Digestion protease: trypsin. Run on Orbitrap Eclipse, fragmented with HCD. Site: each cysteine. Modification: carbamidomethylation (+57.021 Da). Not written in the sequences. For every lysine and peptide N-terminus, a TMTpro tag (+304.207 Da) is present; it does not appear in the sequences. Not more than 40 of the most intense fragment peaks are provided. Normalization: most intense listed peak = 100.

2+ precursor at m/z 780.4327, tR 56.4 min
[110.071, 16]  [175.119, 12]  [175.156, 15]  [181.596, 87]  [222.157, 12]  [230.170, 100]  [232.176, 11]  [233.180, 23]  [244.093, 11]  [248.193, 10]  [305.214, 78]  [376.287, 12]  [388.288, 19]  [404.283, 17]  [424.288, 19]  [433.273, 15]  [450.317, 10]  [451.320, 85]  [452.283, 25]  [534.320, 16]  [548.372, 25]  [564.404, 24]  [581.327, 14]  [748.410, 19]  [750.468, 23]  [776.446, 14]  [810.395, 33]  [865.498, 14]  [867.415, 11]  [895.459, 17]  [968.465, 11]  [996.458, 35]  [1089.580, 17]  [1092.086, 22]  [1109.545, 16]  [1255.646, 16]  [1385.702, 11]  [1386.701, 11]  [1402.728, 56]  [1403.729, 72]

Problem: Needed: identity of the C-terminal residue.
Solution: Lysine, K.

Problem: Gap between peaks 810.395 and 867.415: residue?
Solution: The gap equals 57.020 and corresponds to glycine (G), which has a residue mass of 57.021.

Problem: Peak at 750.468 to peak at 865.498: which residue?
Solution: That is a gap of 115.030, so it matches aspartate (D) (residue mass 115.027).

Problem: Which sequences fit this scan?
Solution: FENDGELK
Confidence in the match: 99%
Could also be: none

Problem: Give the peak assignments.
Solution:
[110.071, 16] [unknown]  [175.119, 12] [unknown]  [175.156, 15] [unknown]  [181.596, 87] [unknown]  [222.157, 12] [unknown]  [230.170, 100] [unknown]  [232.176, 11] [unknown]  [233.180, 23] [unknown]  [244.093, 11] [unknown]  [248.193, 10] [unknown]  [305.214, 78] [whole tag]  [376.287, 12] [unknown]  [388.288, 19] [unknown]  [404.283, 17] [unknown]  [424.288, 19] [a1]  [433.273, 15] [unknown]  [450.317, 10] [unknown]  [451.320, 85] [y1]  [452.283, 25] [b1]  [534.320, 16] [unknown]  [548.372, 25] [unknown]  [564.404, 24] [y2]  [581.327, 14] [b2]  [748.410, 19] [unknown]  [750.468, 23] [y4]  [776.446, 14] [unknown]  [810.395, 33] [b4]  [865.498, 14] [y5]  [867.415, 11] [b5]  [895.459, 17] [unknown]  [968.465, 11] [a6]  [996.458, 35] [b6]  [1089.580, 17] [unknown]  [1092.086, 22] [unknown]  [1109.545, 16] [b7]  [1255.646, 16] [unknown]  [1385.702, 11] [unknown]  [1386.701, 11] [unknown]  [1402.728, 56] [unknown]  [1403.729, 72] [unknown]

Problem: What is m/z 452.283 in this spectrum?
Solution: You are looking at b1 at m/z 452.283, which corresponds to the first residue (F), charge 1+.

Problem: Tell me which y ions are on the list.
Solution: y1, y2, y4 and y5.

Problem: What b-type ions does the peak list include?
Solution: b1, b2, b4, b5, b6 and b7.

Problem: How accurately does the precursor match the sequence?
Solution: The calculated value is m/z 780.4317, and the resulting error is +1.3 ppm.